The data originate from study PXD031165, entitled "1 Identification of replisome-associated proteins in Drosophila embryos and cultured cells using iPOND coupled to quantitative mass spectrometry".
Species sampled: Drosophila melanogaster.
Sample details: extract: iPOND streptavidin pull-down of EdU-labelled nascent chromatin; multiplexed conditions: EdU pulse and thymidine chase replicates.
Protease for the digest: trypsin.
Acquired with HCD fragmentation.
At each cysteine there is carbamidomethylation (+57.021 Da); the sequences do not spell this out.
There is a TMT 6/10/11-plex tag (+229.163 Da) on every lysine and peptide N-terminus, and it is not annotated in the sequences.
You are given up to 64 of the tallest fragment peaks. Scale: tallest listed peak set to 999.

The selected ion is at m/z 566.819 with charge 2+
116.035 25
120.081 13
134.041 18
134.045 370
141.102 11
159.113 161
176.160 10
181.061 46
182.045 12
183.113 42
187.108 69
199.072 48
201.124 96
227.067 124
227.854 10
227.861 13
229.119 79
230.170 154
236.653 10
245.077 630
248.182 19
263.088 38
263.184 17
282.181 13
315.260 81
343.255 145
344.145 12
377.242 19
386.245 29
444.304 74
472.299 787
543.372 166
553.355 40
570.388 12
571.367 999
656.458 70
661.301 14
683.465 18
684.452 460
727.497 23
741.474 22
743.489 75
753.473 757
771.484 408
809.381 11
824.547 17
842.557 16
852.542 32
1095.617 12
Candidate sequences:
* IEVISVED (confident)
Mods: only the fixed ones
Elemental formula: C47[13C]4H86N9[15N]O18
Monoisotopic mass: 1131.6226 Da
Protein: Electron transfer flavoprotein subunit beta (Etfb, Q8MR58)
Position in protein: 221-228
Peptide ends: one end was not made by the enzyme
Order not fixed by the main ion series: none
Fragment matches: y1-H2O 116.035, y1 134.045, internal SV-CO 159.113, internal IS-H2O 183.113, internal SV 187.108, internal IS 201.124, internal EV 229.119, tag ion 230.170, y2-H2O 245.077, y2 263.088, a1 315.260, b1 343.255, y3-H2O 344.145, a2 444.304, b2 472.299, a3 543.372, b3-H2O 553.355, b3 571.367, a4 656.458, b4 684.452, a5 743.489, b5-H2O 753.473, b5 771.484, b6-H2O 852.542